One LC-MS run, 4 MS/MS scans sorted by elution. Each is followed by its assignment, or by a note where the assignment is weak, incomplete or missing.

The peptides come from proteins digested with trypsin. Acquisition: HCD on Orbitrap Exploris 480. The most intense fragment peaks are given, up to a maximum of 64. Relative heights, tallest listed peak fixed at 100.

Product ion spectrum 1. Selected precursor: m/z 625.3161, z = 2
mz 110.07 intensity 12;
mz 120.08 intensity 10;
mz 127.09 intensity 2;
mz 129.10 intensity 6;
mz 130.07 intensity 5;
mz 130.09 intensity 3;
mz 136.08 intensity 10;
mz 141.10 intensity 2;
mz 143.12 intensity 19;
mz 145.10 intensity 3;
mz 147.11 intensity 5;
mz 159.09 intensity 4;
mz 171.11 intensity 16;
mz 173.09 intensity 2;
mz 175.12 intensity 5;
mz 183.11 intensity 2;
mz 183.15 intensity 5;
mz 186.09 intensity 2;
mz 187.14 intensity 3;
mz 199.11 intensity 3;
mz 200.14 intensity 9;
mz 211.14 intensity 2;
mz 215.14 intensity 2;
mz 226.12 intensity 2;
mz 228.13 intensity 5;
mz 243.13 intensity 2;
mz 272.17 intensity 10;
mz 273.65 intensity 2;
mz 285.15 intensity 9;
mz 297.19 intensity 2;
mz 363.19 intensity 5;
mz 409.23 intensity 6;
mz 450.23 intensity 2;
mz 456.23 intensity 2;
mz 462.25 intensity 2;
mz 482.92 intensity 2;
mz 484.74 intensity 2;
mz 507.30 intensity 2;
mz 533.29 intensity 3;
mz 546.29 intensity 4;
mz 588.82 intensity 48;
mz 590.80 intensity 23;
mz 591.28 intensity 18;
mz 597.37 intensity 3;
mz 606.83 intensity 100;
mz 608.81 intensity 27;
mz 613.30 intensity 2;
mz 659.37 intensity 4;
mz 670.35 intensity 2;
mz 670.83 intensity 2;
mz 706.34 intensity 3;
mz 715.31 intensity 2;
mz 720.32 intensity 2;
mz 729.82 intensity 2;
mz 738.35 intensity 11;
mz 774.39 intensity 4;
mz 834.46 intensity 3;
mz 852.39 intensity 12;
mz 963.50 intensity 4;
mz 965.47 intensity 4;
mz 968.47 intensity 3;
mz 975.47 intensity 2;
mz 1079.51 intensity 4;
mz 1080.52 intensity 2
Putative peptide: unidentified
Observed mass: 1248.618 Da

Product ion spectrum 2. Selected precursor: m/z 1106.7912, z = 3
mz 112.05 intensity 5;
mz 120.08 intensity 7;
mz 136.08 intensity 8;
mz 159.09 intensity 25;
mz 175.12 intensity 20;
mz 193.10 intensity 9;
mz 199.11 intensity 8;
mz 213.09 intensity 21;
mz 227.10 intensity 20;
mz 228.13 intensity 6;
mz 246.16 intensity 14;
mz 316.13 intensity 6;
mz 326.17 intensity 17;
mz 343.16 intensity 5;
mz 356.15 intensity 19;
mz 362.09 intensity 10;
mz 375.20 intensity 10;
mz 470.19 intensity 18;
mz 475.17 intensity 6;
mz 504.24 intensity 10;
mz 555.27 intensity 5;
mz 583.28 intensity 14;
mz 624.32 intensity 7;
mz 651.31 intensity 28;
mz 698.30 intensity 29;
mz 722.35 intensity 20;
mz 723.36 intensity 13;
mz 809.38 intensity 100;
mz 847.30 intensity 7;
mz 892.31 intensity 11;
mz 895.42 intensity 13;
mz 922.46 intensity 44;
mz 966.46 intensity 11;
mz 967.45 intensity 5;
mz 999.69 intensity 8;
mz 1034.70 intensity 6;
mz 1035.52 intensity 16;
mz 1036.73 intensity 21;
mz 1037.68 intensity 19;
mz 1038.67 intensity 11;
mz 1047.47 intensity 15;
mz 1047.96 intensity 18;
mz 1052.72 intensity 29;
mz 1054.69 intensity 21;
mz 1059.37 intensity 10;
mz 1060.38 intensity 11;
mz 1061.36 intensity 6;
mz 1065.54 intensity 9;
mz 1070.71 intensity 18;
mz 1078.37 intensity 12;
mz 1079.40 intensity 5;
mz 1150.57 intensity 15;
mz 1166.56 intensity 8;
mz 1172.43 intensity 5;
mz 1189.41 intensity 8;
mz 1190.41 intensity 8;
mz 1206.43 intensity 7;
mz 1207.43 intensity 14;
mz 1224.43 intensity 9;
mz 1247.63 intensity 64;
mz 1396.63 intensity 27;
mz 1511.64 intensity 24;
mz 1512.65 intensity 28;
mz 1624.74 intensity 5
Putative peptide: GYSDEDNTWEPEDNLDC(mmts)PDLIQAFEEAR as its M+1 isotope, 0.60
Observed mass: 3317.352 Da (M+1 peak)
Peak annotations:
651.31  y5
159.09  Imm-W
722.35  y6
175.12  y1
246.16  y2
375.20  y3
504.24  y4
193.10  a2
136.08  Imm-Y
120.08  Imm-F

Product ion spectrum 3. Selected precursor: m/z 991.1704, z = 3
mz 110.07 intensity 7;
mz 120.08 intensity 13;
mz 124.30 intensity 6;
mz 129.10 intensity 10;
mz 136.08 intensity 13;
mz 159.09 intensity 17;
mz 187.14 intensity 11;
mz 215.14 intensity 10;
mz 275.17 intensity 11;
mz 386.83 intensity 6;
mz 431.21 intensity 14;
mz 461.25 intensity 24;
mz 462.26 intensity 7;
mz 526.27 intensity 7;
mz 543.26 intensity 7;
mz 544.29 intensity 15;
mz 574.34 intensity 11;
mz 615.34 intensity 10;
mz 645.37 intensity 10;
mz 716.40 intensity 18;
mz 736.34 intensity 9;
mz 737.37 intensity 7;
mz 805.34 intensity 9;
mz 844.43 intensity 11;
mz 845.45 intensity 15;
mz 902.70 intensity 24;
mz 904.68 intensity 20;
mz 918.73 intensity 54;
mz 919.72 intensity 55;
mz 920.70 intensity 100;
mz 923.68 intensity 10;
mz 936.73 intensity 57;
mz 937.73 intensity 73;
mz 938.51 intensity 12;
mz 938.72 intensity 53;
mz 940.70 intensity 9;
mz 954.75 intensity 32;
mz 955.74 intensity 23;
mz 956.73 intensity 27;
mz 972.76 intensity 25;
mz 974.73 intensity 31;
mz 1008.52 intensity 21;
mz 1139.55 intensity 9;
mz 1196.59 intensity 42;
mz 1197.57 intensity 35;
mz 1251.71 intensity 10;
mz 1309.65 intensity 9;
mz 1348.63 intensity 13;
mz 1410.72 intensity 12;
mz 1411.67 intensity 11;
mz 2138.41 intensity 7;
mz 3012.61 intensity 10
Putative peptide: LTTDIATQGGQFDVLTIGMYEAALWGAK as its M+1 isotope, 0.99
Mods: none | Calculated monoisotopic mass: 2969.4845 Da | Matched intensity: 30% | Observed mass: 2970.489 Da (M+1 peak)
Peak annotations:
1196.59  y11
461.25  y4
1008.52  y9
716.40  y7
159.09  Imm-W
845.45  y8
544.29  b5
431.21  b4
120.08  Imm-F
136.08  Imm-Y
1348.63  b13
1410.72  y13
574.34  y5
844.43  b8
275.17  y3
187.14  a2
129.10  y1-H2O
615.34  b6
645.37  y6
215.14  b2
1139.55  y10
1309.65  y12

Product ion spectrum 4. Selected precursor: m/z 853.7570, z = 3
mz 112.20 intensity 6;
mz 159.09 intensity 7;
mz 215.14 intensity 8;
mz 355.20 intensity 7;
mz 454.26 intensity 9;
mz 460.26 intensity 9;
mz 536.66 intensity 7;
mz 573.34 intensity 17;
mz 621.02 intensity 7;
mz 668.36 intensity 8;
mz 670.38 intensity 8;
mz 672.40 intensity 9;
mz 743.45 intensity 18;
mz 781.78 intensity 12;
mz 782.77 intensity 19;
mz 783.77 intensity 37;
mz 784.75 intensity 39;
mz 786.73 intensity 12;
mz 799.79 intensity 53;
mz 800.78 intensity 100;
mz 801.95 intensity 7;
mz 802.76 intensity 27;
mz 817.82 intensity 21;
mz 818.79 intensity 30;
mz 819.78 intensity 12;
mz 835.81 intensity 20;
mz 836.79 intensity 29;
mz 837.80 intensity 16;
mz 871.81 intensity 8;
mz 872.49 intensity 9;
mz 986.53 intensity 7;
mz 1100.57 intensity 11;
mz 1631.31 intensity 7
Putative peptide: ELAGWIC(mmts)DILADLNNEAVIDAVR, 0.90
Mods: methylthio (MMTS) blocking on C7 | Calculated monoisotopic mass: 2558.2509 Da | Matched intensity: 14% | Observed mass: 2558.249 Da
Peak annotations:
743.45  y7
573.34  y5
1100.57  y10
460.26  y4
872.49  y8
215.14  a2
986.53  y9
159.09  Imm-W